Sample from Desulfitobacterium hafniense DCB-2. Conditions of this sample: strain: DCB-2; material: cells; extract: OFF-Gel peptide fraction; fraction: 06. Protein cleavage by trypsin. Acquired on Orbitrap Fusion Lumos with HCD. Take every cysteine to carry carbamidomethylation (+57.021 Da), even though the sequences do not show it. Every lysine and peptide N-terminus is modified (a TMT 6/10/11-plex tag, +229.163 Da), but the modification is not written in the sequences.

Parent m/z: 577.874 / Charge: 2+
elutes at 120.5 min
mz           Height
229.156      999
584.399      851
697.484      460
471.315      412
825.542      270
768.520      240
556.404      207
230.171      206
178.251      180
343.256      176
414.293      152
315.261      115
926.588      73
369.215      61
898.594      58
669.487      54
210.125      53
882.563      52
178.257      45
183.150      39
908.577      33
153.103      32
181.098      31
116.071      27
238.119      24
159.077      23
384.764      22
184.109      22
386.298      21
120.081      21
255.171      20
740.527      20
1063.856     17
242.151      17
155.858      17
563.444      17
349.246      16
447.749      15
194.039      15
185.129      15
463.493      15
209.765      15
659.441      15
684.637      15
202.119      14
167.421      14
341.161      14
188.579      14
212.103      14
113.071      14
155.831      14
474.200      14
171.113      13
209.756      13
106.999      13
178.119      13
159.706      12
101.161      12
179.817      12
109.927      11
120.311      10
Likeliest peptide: IAGLIAGTPL (prob. 99%)
PTMs: only the fixed ones
Elemental formula: C51[13C]4H96N11[15N]O14
Intensity explained: 83%
Bonds covered: 8 of 9
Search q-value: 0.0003
Protein: Phage-like element pbsx protein XkdK (Dhaf_4803, B8FZ46)
Position in protein: 168-177
Neutral mass: 1153.733 Da
Specificity: one end was not made by the enzyme
Residues the ladder does not order: P9-L10
Fragment matches: y2 at 229.16; b1 at 343.26; b2 at 414.29; b3 at 471.32; b4 at 584.40; b5 at 697.48; b6 at 768.52; b7 at 825.54; b8 at 926.59; y4-H2O at 369.22; b8-H2O at 908.58; a1 at 315.26; a2 at 386.30; a4 at 556.40; a5 at 669.49; a6 at 740.53; a8 at 898.59; internal-GT at 159.08; internal-GL at 171.11; internal-IA at 185.13; internal-AGL at 242.15; cleaved tag at 230.17